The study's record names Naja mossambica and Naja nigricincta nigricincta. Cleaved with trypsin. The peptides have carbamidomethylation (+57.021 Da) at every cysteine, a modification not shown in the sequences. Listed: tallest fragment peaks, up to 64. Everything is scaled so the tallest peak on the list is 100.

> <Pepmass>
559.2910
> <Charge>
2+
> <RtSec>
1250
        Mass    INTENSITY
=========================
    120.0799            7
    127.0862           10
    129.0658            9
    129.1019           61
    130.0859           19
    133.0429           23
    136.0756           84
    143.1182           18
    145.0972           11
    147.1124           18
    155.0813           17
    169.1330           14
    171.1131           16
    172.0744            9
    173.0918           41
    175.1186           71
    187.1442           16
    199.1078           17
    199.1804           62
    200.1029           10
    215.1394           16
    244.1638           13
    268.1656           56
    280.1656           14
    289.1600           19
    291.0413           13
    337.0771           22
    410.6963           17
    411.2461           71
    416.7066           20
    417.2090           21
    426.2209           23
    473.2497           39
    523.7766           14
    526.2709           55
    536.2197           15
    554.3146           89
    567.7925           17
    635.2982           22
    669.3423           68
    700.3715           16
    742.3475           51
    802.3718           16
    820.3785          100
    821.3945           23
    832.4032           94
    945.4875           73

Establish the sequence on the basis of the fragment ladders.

Converting the precursor at m/z 559.2910 (2+) to neutral mass gives 1116.567 Da.

y fragments, read from the C-terminus, starting with one water and one proton (19.018):
y1 175.1186: +156.1008 = R
y2 289.1600: +114.0414 = N
y3 426.2209: +137.0609 = H
y4 554.3146: +128.0937 = K
y5 669.3423: +115.0277 = D
y6 832.4032: +163.0609 = Y
y7 945.4875: +113.0843 = L/I
Spacing between the final y ion and MH+: 172.09 = a gap that fits A + T (order open)

Together the steps give (172.09 Da)LYDKHNR, with each open stretch written as its mass. Mass does not tell L from I, so L stands for either.

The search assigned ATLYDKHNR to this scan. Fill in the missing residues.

The gap of 172.09 is AT, calculated 172.085.
Whole peptide: calculated 1116.568 Da, measured 1116.567.

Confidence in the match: very high
Fragment ions: 175.1186 y1 | 289.1600 y2 | 426.2209 y3 | 554.3146 y4 | 669.3423 y5 | 832.4032 y6 | 416.7066 y6^2 | 945.4875 y7 | 473.2497 y7^2 | 523.7766 y8^2 | 173.0918 b2 | 155.0813 b2-18 | 268.1656 b3-18 | 145.0972 a2 | 187.1442 internal TL-28 | 215.1394 internal TL | 136.0756 immonium Y | 417.2090 y6^2 M+1